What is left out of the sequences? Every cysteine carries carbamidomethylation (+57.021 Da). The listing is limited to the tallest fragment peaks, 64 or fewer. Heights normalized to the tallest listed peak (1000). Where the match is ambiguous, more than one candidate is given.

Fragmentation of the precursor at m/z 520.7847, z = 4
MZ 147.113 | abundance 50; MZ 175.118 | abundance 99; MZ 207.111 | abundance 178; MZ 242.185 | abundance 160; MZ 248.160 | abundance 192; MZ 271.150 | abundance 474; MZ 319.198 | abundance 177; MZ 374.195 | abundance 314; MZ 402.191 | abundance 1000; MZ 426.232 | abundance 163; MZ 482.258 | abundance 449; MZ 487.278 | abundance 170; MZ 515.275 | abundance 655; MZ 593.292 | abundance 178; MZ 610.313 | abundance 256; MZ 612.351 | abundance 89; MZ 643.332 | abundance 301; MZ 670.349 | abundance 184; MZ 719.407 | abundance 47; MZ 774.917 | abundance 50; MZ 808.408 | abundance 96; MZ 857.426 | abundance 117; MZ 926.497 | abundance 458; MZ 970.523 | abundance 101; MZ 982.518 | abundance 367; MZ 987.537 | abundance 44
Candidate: RNMIQVDLKGTTLQYATK, 99%
Elemental formula: C90H154N26O28S
Calculated monoisotopic mass: 2079.1147 Da
Mass error: -2.4 ppm
Cleavages seen: 12 of 17
Measured neutral mass: 2079.110 Da
Assignments: y1+ = 147.113 | y2+ = 248.160 | y3+ = 319.198 | y4+ = 482.258 | y5+ = 610.313 | y9+ = 982.518 | y11++ = 612.351 | y13++ = 719.407 | b2+ = 271.150 | b3+ = 402.191 | b4+ = 515.275 | b5+ = 643.332 | b7+ = 857.426 | b8+ = 970.523 | y5-NH3+ = 593.292 | y14-NH3++ = 774.917 | a3+ = 374.195 | a4+ = 487.278 | LK internal = 242.185

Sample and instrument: Organism of origin: Pseudomonas putida KT2440. Sample conditions: strain: PaW85 (KT2440 isogenic); material: whole cells; genotype: rluA deletion; medium: M9 glucose + casamino acids; time: mid-log phase. Peptides were generated by digestion with trypsin. Spectra from LTQ Orbitrap XL.